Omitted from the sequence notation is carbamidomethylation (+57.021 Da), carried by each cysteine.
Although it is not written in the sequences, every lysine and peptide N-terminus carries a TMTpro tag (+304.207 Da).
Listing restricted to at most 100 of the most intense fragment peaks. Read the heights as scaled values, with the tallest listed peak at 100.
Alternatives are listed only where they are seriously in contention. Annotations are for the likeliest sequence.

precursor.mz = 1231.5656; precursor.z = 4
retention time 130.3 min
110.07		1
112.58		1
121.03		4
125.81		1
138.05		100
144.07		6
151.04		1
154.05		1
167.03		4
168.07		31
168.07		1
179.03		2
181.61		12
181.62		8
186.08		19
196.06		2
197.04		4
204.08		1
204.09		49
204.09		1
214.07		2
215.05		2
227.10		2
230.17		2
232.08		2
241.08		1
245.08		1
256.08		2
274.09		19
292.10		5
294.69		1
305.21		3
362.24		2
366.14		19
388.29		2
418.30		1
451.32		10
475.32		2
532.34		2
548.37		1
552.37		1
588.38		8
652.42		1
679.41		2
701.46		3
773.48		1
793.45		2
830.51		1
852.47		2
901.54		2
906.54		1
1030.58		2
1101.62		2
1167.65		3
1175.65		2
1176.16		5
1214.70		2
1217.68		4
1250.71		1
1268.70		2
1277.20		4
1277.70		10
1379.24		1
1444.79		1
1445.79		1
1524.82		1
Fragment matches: 110.07 imm H; 138.05 HexNAc fragment; 144.07 HexNAc fragment; 168.07 HexNAc-2H2O; 186.08 HexNAc-H2O; 204.09 HexNAc; 274.09 NeuAc-H2O; 292.10 NeuAc; 294.69 y2^2; 305.21 intact tag; 362.24 b1; 366.14 HexHexNAc; 451.32 y1; 475.32 b2; 532.34 b3; 588.38 y2; 679.41 b4; 701.46 y3; 793.45 b5; 830.51 y4; 901.54 y5; 906.54 b6; 1030.58 y6; 1101.62 y7; 1175.65 Y0^2; 1176.16 Y0^2 M+1; 1214.70 y8; 1277.20 Y1^2; 1277.70 Y1^2 M+1; 1444.79 y10; 1445.79 y10 M+1
First choice: GLGFNLTELAEAEIHK carrying about 2571 Da of N-glycan of unsettled composition, taking the precursor as the M+2 isotope peak
Match confidence: good
Measured neutral mass: 4922.233 Da

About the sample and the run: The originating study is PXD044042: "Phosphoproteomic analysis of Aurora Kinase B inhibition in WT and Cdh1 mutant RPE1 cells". This one is from Homo sapiens. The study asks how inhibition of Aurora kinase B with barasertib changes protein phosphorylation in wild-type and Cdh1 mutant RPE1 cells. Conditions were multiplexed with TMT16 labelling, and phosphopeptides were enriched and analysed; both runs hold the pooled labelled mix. Experimental condition: strain: RPE1; material: cells; tmt mix: wild type and Cdh1 mutant, barasertib and untreated. Protease: trypsin. Mass spectrometer: Orbitrap Eclipse. Fragmentation method: HCD.